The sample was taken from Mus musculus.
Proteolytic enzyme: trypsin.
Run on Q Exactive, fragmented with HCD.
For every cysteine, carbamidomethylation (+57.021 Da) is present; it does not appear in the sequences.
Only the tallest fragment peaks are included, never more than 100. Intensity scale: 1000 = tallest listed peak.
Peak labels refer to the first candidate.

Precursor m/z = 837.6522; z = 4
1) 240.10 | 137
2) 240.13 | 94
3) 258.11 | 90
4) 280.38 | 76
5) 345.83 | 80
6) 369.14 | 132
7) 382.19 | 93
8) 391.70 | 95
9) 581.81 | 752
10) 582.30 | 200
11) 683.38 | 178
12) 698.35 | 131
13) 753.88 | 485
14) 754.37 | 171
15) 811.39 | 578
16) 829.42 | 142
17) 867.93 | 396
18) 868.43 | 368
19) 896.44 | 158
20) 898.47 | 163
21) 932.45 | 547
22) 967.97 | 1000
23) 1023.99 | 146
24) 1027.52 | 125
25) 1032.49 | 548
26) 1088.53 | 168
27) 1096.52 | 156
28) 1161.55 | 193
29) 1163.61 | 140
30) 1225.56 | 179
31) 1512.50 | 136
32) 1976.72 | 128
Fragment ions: 683.38 = y6, 581.81 = y10²⁺, 753.88 = y13²⁺, 811.39 = y14²⁺, 867.93 = y15²⁺, 932.45 = y16²⁺, 967.97 = y17²⁺, 1032.49 = y18²⁺, 1096.52 = y19²⁺, 1225.56 = y21²⁺, 240.13 = b3, 698.35 = b8, 898.47 = b10, 1027.52 = b11, 1023.99 = y18-NH3²⁺, 240.10 = int. EQ-H2O, 258.11 = int. EQ
Sequence: PAAAGQTTTVEEQEAELDQTDGHREPPQSVR [90%]
PTMs: none; Calculated monoisotopic mass: 3346.5662 Da; Share of listed intensity explained: 71%; Backbone bonds with an ion: 13 of 30; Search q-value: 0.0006; Protein: Inner centromere protein (Incenp, Q9WU62); Protein's organism: Mus musculus; Observed mass: 3346.580 Da; Order not fixed by the main ion series: P1-A3, A4-T8, T9-V10, Q19-D21, G22-E25, P26-R31